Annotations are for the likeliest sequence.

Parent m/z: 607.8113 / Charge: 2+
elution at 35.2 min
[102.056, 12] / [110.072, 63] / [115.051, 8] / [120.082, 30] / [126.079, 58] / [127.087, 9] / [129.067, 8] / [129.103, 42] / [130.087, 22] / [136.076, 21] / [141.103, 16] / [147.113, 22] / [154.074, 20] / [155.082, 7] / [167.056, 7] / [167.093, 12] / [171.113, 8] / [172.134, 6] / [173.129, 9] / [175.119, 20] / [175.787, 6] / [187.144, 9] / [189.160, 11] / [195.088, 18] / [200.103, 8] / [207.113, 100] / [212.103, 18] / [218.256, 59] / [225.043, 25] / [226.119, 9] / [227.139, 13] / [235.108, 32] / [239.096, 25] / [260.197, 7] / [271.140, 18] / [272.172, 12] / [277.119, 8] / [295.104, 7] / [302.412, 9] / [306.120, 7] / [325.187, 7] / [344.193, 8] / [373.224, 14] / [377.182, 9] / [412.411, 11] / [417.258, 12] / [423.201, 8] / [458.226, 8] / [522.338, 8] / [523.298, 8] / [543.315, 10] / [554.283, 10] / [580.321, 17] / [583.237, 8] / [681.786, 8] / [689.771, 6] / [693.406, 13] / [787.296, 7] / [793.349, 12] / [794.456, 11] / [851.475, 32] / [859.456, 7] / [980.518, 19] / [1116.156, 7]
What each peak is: 102.056 is imm E, 120.082 is imm F, 136.076 is imm Y, 175.119 is y1, 207.113 is a2, 235.108 is b2, 417.258 is y2, 580.321 is y3, 693.406 is y4, 794.456 is y5, 851.475 is y6, 980.518 is y7
Candidate sequences:
1. SFEGTLYK(+114.04)R [firm, 99%]
Modifications: a diglycine remnant of ubiquitin on K8
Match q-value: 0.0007
Protein: Myotubularin-related protein 13 (SBF2, Q86WG5)
Position in protein: 1745-1753
Species: Homo sapiens
Measured neutral mass: 1213.608 Da
Residues the ladder does not order: S1-F2

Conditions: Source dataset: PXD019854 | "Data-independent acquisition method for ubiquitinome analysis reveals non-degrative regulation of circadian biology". The sample under study is from Homo sapiens. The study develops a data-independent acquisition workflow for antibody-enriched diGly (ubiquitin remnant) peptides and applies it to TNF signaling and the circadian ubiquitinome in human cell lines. Conditions of this sample: strain: U2OS; material: cells; treatment: MG132 (proteasome inhibitor); dose: 10 µM; time: 4 h; medium: DMEM with 10% fetal bovine serum; extract: diGly (K-ε-GG) antibody enrichment; fraction: pool P1. Digestion of the proteins employed trypsin. Instrument: Q Exactive; fragmentation: HCD.